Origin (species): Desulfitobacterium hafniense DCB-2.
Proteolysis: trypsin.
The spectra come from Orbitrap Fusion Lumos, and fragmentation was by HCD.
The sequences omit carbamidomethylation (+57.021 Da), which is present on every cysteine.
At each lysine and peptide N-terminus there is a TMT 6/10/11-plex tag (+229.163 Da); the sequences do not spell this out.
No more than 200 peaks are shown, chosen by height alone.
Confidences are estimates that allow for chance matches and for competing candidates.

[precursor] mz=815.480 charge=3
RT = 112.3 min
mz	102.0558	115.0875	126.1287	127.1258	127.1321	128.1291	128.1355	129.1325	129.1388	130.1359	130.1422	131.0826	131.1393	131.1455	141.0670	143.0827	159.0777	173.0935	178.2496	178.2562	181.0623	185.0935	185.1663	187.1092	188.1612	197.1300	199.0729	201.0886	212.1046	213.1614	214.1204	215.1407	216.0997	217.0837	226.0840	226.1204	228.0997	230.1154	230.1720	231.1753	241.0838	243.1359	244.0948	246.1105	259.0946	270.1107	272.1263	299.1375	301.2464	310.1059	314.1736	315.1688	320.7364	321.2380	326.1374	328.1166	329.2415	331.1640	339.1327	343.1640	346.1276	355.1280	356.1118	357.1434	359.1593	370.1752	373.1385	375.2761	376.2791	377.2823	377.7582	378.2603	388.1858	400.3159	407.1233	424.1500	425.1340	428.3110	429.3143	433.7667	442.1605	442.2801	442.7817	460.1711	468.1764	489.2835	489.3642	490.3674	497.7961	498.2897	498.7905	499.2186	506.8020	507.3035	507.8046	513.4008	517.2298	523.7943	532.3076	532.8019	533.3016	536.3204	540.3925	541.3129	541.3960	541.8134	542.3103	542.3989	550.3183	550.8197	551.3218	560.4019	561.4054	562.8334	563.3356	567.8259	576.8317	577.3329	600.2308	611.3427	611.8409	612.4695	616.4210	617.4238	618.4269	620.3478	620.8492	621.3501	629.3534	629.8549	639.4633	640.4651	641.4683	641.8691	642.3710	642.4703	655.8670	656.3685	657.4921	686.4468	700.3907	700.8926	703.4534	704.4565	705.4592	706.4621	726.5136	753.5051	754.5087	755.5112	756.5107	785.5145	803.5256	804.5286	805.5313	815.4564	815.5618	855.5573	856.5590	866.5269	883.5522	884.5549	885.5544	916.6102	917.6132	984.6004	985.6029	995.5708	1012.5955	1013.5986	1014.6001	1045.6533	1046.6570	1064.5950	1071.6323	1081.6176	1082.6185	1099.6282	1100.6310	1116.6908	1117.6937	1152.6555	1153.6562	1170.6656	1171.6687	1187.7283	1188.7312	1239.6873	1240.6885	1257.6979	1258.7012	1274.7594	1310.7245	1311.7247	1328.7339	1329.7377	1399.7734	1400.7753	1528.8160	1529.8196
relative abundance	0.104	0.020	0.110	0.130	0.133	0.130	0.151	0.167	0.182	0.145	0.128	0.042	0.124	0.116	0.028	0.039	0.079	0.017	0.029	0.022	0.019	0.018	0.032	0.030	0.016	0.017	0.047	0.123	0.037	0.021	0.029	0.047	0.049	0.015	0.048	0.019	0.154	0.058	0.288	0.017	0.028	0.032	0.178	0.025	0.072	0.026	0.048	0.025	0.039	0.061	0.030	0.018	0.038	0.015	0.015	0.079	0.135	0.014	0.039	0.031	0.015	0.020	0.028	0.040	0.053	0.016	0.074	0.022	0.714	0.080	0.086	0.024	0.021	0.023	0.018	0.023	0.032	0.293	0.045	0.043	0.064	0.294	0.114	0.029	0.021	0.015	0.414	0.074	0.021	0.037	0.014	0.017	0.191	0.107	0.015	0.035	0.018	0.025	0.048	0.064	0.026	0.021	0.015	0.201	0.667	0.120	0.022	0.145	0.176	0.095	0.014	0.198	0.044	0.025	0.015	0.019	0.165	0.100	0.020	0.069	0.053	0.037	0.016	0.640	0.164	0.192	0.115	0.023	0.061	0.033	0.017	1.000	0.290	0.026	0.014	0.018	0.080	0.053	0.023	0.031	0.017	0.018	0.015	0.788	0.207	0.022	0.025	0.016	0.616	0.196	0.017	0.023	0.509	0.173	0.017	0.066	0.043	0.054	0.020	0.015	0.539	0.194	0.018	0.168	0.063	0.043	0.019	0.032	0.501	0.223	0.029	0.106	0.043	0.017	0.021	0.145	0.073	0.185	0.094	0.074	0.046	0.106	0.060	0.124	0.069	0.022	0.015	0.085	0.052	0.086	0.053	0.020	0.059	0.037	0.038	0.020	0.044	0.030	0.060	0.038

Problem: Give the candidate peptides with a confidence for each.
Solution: VVLVNEESASAAEIVSGAIK
Confidence in the match: 99%

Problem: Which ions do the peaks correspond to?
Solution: 640.47 b4; 704.46 y5; 376.28 y1; 541.40 b3; 617.42 y4; 754.51 b5; 883.55 b6; 803.53 y6; 1012.60 b7; 489.36 y2; 428.31 b2; 641.47 b4 M+1; 230.17 tag ion; 1013.60 b7 M+1; 705.46 y5 M+1; 560.40 y3; 755.51 b5 M+1; 884.55 b6 M+1; 1099.63 b8; 129.14 reporter ion; 244.09 internal NE; 804.53 y6 M+1; 916.61 y7; 129.13 reporter ion; 618.43 y4 M+1; 228.10 internal SAS-H2O; 128.14 reporter ion; 1081.62 b8-H2O; 130.14 reporter ion; 542.40 b3 M+1; 329.24 b1; 127.13 reporter ion; 128.13 reporter ion; 127.13 reporter ion; 130.14 reporter ion; 1170.67 b9; 131.14 reporter ion; 201.09 internal AE; 131.15 reporter ion; 126.13 reporter ion; 1152.66 b9-H2O; 1045.65 y8; 102.06 immonium E; 1100.63 b8 M+1; 1257.70 b10; 1239.69 b10-H2O; 377.28 y1 M+1; 159.08 internal SA; 328.12 internal EES-H2O; 373.14 internal NEE; 490.37 y2 M+1; 1116.69 y9; 1082.62 b8-H2O M+1; 259.09 internal EE; 1171.67 b9 M+1; 917.61 y7 M+1; 1153.66 b9-H2O M+1; 1528.82 b13; 1310.72 b11-H2O; 230.12 internal ASA; 855.56 a6; 1258.70 b10 M+1; 359.16 internal SAAE; 1240.69 b10-H2O M+1; 216.10 internal SGA; 272.13 internal AAE; 226.08 internal NE-H2O; 215.14 internal EI-CO; 199.07 internal ES-H2O; 1117.69 y9 M+1; 429.31 b2 M+1; 561.41 y3 M+1; 1399.77 b12; 1046.66 y8 M+1; 984.60 a7; 131.08 internal SA-CO; 143.08 internal AA; 301.25 a1; 1328.73 b11; 1529.82 b13 M+1; 612.47 a4; 212.10 internal ASA-H2O; 1311.72 b11-H2O M+1; 513.40 a3; 185.17 internal VL-CO; 243.14 internal EI; 995.57 b7-NH3; 343.16 internal VNE; 686.45 y5-H2O; 1400.78 b12 M+1; 187.11 internal VS; 314.17 internal AEI; 1014.60 b7 M+2; 214.12 internal VN; 460.17 internal NEES; 141.07 internal SA-H2O; 241.08 internal EE-H2O; 726.51 a5; 246.11 internal SAS; 785.51 y6-H2O; 400.32 a2; 706.46 y5 M+2; 1187.73 y10; 213.16 internal VL; 1071.63 a8; 115.09 internal AA-CO; 1329.74 b11 M+1; 355.13 internal NEE-H2O; 1274.76 y11; 856.56 a6 M+1; 985.60 a7 M+1; 642.47 b4 M+2; 315.17 internal VSGA; 885.55 b6 M+2; 805.53 y6 M+2; 173.09 internal AE-CO; 756.51 b5 M+2; 231.18 tag ion M+1; 866.53 b6-NH3; 346.13 internal EES; 1188.73 y10 M+1; 217.08 internal ES